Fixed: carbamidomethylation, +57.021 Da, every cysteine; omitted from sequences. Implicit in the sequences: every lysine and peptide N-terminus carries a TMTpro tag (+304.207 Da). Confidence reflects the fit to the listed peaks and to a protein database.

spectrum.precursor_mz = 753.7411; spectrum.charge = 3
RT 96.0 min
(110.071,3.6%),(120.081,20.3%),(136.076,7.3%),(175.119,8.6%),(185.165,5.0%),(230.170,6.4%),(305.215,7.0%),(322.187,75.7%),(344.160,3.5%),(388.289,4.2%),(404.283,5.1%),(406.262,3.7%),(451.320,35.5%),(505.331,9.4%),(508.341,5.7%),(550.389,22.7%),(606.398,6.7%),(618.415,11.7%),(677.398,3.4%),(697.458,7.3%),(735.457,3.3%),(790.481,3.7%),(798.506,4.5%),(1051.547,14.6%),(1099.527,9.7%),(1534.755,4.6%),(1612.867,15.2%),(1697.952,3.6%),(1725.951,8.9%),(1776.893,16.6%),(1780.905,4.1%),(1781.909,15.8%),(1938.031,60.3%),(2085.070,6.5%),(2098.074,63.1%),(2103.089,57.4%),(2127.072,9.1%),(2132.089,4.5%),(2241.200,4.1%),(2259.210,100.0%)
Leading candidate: unassigned

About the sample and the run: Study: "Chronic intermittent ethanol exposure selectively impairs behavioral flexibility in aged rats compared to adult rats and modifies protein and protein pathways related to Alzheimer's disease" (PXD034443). organism=Rattus norvegicus. The sample: material: hippocampus; time: young adult (8 weeks old at start); tmt mix: ethanol gavage and water gavage rats; fraction: 19. Protease: trypsin. The mass spectrometer was Q Exactive HF.